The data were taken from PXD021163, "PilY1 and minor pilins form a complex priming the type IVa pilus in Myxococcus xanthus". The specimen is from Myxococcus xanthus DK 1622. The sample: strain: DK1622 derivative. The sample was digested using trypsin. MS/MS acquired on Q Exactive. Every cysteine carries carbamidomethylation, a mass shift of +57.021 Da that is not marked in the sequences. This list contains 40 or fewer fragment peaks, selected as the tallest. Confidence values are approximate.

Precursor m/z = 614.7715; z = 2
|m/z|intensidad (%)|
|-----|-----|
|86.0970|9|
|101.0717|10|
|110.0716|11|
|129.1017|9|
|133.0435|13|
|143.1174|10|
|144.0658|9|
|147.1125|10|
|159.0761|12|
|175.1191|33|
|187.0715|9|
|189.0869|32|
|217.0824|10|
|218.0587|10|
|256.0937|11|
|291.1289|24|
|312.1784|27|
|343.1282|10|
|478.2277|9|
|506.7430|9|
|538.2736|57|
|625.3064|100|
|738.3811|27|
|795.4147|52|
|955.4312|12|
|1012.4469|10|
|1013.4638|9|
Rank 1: DTGCGISPEHR
Match confidence: 0.99
Modified residues: only the fixed ones
Elemental formula: C48H77N17O19S
Precursor error: -1.5 ppm
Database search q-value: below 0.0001
Neutral mass: 1227.528 Da
Interpreted peaks:
m/z 86.10: imm L/I
m/z 110.07: imm H
m/z 133.04: imm C(cam)
m/z 159.08: internal TG
m/z 175.12: y1
m/z 189.09: a2
m/z 217.08: b2
m/z 218.06: internal GC
m/z 256.09: b3-H2O
m/z 312.18: y2
m/z 478.23: y8(2+)
m/z 506.74: y9(2+)
m/z 538.27: y4
m/z 625.31: y5
m/z 738.38: y6
m/z 795.41: y7
m/z 955.43: y8
m/z 1012.45: y9